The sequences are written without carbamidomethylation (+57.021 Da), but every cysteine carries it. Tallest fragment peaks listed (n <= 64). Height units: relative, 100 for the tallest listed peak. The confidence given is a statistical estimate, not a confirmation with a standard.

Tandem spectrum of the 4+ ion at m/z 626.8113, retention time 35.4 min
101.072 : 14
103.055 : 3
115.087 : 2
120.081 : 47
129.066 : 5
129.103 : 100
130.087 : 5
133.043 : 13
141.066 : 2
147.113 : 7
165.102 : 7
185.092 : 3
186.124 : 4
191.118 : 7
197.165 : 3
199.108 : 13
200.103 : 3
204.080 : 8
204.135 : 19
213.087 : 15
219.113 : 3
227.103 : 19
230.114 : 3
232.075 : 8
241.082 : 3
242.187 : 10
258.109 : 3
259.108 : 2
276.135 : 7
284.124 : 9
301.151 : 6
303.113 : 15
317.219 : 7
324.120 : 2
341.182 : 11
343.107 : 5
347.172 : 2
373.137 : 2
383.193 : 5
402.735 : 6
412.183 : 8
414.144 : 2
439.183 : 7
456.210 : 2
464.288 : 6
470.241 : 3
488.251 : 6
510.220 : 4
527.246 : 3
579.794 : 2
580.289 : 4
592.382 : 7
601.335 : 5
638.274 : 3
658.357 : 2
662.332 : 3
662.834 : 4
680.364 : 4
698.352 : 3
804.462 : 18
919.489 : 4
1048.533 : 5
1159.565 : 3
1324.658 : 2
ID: LKPEPDAQCAAFQEDPDKFLGK
How sure: 99%
Modified residues: only the fixed ones | Formula: C111H170N28O36S | Monoisotopic mass: 2503.2053 Da | Mass error: +4.3 ppm | Intensity explained: 70% | Bond coverage: 11 of 21 | Observed mass: 2503.216 Da
Assignments: [(147.113, "y1"), (204.135, "y2"), (317.219, "y3"), (464.288, "y4"), (592.382, "y5"), (804.462, "y7"), (402.735, "y7(2+)"), (919.489, "y8"), (1048.533, "y9"), (662.332, "y11(2+)"), (242.187, "b2"), (680.364, "b6"), (129.103, "y1-18"), (130.087, "y1-17"), (186.124, "y2-18"), (1159.565, "y10-17"), (579.794, "y10-18(2+)"), (580.289, "y10-17(2+)"), (284.124, "int. PDA"), (303.113, "int. CAA"), (341.182, "int. PDK"), (347.172, "int. AFQ"), (373.137, "int. QED"), (412.183, "int. PDAQ"), (439.183, "int. PEPD"), (456.210, "int. DPDK"), (488.251, "int. PDKF"), (510.220, "int. PEPDA"), (601.335, "int. PDKFL"), (658.357, "int. PDKFLG"), (101.072, "imm Q"), (120.081, "imm F"), (133.043, "imm C(cam)"), (662.834, "y11(2+) M+1")]

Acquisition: Source species: Equus caballus. The sample: material: synovial fluid; extract: native (no depletion). Proteolysis was carried out with trypsin. The spectra were recorded on Q Exactive.